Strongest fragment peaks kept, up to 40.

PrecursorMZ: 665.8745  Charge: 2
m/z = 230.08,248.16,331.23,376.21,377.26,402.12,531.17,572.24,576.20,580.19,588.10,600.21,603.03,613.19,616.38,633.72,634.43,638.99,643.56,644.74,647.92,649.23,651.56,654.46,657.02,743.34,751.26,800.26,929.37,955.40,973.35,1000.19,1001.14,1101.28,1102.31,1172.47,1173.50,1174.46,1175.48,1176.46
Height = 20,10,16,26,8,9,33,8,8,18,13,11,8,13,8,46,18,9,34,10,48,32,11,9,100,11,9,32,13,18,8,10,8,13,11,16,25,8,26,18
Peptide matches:
* (tmt)-TAEGYGFK(tmt) [0.99]
Modifications: a TMT 6/10/11-plex tag on the N-terminus and a TMT 6/10/11-plex tag on K8 | Mass error: +0.8 ppm | Cleavages seen: 6 of 7 | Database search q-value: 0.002 | From protein: Receptor-type tyrosine-protein phosphatase U (PTPRU, Q92729) | Species: Homo sapiens | Observed mass: 1329.734 Da | Order taken from the database: G6-F7
Assignments:
m/z 376.21: y1
m/z 580.19: y3
m/z 743.34: y4
m/z 800.26: y5
m/z 929.37: y6
m/z 1000.19: y7
m/z 331.23: b1
m/z 402.12: b2
m/z 531.17: b3
m/z 588.10: b4
m/z 751.26: b5
m/z 955.40: b7
m/z 657.02: prec-H2O^2
m/z 377.26: y1 M+1

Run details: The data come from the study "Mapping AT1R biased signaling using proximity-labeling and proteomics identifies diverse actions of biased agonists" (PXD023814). The sample was obtained from Homo sapiens. Sample details: material: cells (streptavidin-enriched proximity-labeled proteins); genotype: doxycycline-inducible AT1R-APEX overexpression; extract: biotin-streptavidin enrichment; method: TMT multiplexed labeling, Orbitrap. Proteins were digested with trypsin. Note that fragmentation was by CID. MS2 resolution: low (0.5 m/z tolerance).